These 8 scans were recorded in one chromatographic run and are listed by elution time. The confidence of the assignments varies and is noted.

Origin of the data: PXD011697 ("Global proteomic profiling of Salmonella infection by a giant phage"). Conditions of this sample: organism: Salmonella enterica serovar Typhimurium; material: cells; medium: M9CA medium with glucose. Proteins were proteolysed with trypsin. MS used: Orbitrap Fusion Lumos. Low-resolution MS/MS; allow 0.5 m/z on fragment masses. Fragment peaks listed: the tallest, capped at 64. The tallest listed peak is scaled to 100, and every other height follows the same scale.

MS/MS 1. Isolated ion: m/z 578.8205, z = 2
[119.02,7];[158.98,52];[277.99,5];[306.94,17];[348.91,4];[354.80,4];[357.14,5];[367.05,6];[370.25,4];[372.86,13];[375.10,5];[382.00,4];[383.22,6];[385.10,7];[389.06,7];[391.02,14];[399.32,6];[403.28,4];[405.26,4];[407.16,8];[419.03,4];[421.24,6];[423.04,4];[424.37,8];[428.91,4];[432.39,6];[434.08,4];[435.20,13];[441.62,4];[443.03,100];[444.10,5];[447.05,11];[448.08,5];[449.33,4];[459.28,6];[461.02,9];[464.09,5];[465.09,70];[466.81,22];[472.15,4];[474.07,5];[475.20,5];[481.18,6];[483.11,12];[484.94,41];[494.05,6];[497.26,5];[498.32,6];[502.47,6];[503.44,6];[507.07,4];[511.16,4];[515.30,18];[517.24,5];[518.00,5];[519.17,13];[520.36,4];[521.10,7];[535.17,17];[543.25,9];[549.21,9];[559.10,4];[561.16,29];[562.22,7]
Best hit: unidentified

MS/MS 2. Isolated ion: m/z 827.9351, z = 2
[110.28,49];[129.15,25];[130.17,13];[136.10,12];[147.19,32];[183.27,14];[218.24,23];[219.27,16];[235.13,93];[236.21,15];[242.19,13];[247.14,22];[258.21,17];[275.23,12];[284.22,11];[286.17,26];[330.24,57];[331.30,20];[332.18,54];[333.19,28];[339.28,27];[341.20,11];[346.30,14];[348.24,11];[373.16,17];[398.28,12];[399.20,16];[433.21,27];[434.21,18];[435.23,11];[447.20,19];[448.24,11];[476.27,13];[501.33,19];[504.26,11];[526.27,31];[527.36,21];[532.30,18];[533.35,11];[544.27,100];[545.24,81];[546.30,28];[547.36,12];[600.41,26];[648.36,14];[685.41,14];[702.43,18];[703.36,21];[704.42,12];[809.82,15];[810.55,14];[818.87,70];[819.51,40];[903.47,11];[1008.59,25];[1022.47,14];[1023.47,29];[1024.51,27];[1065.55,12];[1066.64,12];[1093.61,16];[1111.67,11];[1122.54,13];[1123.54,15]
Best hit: no peptide assigned

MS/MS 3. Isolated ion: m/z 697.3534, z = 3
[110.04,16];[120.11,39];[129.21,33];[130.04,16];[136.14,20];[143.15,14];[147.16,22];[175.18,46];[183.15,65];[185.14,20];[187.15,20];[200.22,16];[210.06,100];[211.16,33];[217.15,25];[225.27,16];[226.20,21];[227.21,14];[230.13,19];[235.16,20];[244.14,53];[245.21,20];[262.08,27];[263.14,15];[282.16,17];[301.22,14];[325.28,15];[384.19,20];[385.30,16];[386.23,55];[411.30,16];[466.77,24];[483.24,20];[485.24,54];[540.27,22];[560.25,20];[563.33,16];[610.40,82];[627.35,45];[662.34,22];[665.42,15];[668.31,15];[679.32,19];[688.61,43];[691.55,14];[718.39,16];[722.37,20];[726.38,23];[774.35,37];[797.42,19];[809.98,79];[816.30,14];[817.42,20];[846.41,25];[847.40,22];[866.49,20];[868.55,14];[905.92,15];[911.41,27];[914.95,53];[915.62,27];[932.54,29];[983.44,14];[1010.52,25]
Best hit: EKTYKM(ox)ADGGGLYLEISAK
Confidence: 0.25
Alternative assignments: none in contention
Ions assigned: y1 147.16; y16++ 866.49; b6 797.42; b7 868.55; b8 983.44; y2-H2O 200.22; b10-H2O++ 540.27; a2 230.13; precursor-H2O+++ 691.55; Y immonium 136.14

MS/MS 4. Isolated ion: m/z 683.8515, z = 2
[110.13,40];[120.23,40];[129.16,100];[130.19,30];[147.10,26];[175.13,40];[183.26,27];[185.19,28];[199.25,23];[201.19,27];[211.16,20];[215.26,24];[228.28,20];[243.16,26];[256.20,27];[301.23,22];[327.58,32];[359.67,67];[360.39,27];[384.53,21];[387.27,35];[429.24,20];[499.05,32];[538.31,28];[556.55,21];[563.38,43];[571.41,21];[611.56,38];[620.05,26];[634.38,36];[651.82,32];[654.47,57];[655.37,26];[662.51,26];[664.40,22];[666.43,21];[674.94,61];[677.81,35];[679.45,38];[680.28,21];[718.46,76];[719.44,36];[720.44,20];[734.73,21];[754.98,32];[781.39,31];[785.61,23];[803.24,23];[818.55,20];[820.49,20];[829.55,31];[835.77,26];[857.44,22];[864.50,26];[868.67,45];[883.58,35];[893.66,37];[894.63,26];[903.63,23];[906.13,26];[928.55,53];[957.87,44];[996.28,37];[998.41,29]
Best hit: IAAQAQATGASSYK
Confidence: 0.45
Alternative assignments: none in contention
Ions assigned: y1 147.10; y11++ 556.55; b2 185.19; b3 256.20; b7 654.47; b10 883.58; y1-H2O 129.16; y5-NH3 538.31; a3 228.28; precursor-H2O++ 674.94; b7 M+1 655.37

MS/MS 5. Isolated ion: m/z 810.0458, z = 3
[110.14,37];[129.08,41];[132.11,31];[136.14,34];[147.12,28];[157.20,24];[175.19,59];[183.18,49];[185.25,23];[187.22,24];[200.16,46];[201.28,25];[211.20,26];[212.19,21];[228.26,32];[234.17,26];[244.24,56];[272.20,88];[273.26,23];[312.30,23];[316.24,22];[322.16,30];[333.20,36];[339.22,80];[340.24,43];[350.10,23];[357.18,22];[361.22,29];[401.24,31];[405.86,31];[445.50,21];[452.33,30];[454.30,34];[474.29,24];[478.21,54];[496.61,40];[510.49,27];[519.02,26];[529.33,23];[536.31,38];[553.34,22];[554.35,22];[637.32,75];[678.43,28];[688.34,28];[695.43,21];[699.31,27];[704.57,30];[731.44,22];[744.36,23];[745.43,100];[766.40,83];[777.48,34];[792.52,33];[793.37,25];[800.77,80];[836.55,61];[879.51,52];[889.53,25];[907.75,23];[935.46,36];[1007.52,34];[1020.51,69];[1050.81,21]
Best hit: no reliable match

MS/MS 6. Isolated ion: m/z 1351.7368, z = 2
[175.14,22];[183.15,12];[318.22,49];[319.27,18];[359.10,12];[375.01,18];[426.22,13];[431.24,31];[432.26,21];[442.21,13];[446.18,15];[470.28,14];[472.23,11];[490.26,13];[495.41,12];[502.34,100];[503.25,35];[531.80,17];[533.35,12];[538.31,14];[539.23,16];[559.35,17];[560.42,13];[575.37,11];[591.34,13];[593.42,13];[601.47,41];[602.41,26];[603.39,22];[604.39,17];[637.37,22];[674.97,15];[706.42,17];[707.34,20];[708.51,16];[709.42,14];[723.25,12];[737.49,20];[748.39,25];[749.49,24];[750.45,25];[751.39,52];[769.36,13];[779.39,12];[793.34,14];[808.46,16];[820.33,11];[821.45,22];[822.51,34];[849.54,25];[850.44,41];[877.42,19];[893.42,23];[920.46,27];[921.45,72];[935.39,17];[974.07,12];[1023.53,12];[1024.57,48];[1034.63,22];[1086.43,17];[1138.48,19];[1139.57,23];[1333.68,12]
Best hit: no confident match

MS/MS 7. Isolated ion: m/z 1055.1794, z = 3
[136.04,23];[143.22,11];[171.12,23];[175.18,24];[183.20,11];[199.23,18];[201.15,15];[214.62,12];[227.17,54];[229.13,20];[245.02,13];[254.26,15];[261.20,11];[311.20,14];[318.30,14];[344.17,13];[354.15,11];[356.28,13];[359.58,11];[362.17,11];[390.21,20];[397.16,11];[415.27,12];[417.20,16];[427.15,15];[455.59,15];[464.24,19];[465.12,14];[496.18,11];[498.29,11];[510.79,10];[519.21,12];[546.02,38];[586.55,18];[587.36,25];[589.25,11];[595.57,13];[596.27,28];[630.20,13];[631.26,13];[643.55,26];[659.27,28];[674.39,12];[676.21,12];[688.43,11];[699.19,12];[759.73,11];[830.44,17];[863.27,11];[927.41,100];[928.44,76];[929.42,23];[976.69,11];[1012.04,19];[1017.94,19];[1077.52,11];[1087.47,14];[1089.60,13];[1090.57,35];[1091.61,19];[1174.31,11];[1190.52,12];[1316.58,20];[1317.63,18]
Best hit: VAAGAGASNYINTIAVEDEPEYPGNLELER as its M+1 isotope
Confidence: 0.90
Alternative assignments: none in contention
Intensity explained: 43%
Cleavages seen: 13 of 29
Stretches of unproven order: V1-A2, A3-G6, S8-N9, Y10-N12, I14-E19, P20-E21, G24-N25, L26-E27, L28-E29
Ions assigned: y1 175.18; y3 417.20; y5 659.27; y7 830.44; y8 927.41; y8++ 464.24; y9 1090.57; y9++ 546.02; y11 1316.58; b2 171.12; b6 427.15; b7 498.29; b9 699.19; b12 1089.60; b13 1190.52; Y immonium 136.04; y8 M+1 928.44; y9 M+1 1091.61; y11 M+1 1317.63

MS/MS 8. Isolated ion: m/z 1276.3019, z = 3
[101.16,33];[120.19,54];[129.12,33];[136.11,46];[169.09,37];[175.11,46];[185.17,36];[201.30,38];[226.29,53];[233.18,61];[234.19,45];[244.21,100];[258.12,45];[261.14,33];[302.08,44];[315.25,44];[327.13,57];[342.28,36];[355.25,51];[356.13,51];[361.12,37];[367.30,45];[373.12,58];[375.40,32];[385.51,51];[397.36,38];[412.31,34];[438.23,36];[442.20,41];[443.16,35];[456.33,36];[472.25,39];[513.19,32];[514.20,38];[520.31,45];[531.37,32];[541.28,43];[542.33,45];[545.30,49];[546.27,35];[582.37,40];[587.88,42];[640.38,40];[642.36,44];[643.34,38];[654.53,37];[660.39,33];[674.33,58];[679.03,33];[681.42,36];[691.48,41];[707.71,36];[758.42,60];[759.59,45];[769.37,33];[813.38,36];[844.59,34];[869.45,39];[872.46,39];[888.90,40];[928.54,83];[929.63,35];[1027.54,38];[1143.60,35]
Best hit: not identified